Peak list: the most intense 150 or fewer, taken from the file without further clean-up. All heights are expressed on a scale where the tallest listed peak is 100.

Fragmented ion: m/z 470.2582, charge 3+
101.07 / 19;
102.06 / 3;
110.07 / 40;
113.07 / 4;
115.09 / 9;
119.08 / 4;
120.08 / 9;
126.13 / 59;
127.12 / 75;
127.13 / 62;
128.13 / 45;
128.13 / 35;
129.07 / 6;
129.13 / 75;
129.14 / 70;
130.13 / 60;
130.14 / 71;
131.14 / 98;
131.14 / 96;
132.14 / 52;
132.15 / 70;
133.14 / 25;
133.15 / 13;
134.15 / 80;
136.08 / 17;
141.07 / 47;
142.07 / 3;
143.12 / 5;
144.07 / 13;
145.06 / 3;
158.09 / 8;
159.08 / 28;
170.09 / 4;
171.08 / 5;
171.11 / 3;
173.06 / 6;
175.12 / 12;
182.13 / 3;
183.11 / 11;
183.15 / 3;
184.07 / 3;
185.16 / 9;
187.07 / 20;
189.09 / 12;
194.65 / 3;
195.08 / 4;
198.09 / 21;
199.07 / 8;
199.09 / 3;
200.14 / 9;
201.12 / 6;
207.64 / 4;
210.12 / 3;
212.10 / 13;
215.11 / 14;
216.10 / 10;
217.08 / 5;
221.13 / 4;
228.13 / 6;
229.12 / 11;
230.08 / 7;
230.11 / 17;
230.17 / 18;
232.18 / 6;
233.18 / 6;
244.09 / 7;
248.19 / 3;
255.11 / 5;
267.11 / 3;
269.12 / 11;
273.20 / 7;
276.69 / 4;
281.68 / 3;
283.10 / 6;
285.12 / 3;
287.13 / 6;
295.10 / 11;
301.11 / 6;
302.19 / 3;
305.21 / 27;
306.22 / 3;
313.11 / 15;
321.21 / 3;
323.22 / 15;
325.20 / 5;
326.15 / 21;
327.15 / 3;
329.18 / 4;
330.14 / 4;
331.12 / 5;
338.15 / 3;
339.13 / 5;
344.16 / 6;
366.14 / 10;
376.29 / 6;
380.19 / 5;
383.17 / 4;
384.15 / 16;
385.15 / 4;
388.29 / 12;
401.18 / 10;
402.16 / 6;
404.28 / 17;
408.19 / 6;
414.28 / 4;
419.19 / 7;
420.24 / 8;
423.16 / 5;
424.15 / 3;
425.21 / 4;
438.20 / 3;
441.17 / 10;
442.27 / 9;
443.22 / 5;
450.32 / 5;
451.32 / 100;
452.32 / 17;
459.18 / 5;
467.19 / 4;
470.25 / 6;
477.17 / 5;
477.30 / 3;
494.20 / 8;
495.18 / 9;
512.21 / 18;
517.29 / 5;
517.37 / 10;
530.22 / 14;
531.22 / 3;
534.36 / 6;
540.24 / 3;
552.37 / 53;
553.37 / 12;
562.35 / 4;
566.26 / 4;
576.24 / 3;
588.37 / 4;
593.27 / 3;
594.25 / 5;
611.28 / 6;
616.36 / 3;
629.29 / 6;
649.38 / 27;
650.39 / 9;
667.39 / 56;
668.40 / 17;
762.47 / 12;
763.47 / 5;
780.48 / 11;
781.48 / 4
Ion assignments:
  101.07 immonium Q
  126.13 reporter ion
  127.12 reporter ion
  127.13 reporter ion
  128.13 reporter ion
  128.13 reporter ion
  129.13 reporter ion
  129.14 reporter ion
  130.13 reporter ion
  130.14 reporter ion
  131.14 reporter ion
  131.14 reporter ion
  132.14 reporter ion
  132.15 reporter ion
  133.14 reporter ion
  133.15 reporter ion
  134.15 reporter ion
  159.08 a2
  187.07 b2
  216.10 a3
  230.08 internal-DGG
  244.09 b3
  269.12 internal-GTQ-H2O
  276.69 y2²⁺
  283.10 b4-H2O
  287.13 internal-GTQ
  301.11 b4
  305.21 tag ion
  306.22 tag ion 13C
  325.20 y3-H2O²⁺
  329.18 internal-TQV
  331.12 internal-DGGT
  344.16 internal-GGTQ
  384.15 b5-H2O
  385.15 b5-H2O 13C
  402.16 b5
  451.32 y1
  452.32 y1 13C
  512.21 b6-H2O
  530.22 b6
  531.22 b6 13C
  534.36 y2-H2O
  552.37 y2
  553.37 y2 13C
  611.28 b7-H2O
  629.29 b7
  649.38 y3-H2O
  650.39 y3-H2O 13C
  667.39 y3
  668.40 y3 13C
  762.47 y4-H2O
  763.47 y4-H2O 13C
  780.48 y4
  781.48 y4 13C
First choice: ADGGTQVIDTK[+304.2071], 0.99
Mods: a TMTpro tag on K11
Precursor error: -0.2 ppm
Cleavages seen: 9 of 10
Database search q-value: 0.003
Protein match: Dihydrolipoyl dehydrogenase, mitochondrial (DLD, P09622)
Species: Homo sapiens
Residues whose order the peaks leave open: A1-D2

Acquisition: Origin (species): Homo sapiens. Time-resolved IMPRINTS-CETSA (thermal shift proteomics) study of PC3 prostate cancer cells treated with 1 mM gemfibrozil, to find proteins whose thermal stability changes over time after treatment. DMSO control and four treatment times (30 min, 2 h, 6 h, 12 h) in three biological replicates were TMT16-multiplexed per heating temperature and fractionated before LC-MS. Experimental condition: strain: PC3; fraction: 18. Digest: trypsin. Instrument: Q Exactive, HCD.